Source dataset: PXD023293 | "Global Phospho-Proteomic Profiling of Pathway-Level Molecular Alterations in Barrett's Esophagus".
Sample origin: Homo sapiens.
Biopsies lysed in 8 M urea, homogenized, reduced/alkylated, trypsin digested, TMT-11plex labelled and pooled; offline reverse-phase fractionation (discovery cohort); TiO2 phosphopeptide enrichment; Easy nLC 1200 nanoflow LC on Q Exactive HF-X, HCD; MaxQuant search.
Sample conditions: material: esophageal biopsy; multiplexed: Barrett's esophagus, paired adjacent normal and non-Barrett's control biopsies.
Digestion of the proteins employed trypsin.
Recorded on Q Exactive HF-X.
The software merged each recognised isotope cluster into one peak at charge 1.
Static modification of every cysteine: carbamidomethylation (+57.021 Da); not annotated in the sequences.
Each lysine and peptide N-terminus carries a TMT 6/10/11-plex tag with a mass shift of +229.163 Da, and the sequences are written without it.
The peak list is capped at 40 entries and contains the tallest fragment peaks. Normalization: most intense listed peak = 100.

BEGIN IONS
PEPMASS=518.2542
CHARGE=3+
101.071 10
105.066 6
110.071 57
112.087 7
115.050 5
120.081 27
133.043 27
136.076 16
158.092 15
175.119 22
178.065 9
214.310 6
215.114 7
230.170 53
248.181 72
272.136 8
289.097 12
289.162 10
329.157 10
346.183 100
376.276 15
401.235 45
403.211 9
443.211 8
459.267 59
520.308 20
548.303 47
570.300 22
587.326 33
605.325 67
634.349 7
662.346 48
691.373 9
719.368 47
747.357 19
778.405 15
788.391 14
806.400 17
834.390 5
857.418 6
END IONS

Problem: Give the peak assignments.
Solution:
ion	m/z
y1 +R	175.119
y3 +GG	289.162
y4 +G	346.183
y5 +L	459.267
y6 +Q	587.326
y7 +C	747.357
y8 +S	834.390
b3 +GGG	401.235
b4 +F	548.303
b5 +G	605.325
b6 +G	662.346
b7 +G	719.368
b8 +S	806.400
y1-NH3	158.092
y2-NH3	215.114
y3-NH3	272.136
y4-NH3	329.157
y6-NH3	570.300
b8-H2O	788.391
a4	520.308
a6	634.349
a7	691.373
a8	778.405
int. GG	115.050
int. CQ	289.097
imm. Q	101.071
imm. R-NH3	112.087
imm. F	120.081
imm. C(cam)	133.043
whole tag	230.170

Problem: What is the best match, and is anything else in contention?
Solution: GGGFGGGSCQLGGGR - 99%

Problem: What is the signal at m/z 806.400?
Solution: m/z: 806.400 | Ion: b8 | Description: the first 8 residues (GGGFGGGS), charge 1+

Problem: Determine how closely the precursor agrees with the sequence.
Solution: From the calculated m/z, 518.2544, an error of -0.5 ppm follows.

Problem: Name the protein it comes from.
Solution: Keratin, type I cytoskeletal 13 (KRT13, P13646), residues 13 to 27.

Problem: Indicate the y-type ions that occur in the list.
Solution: y1, y3, y4, y5, y6, y7 and y8.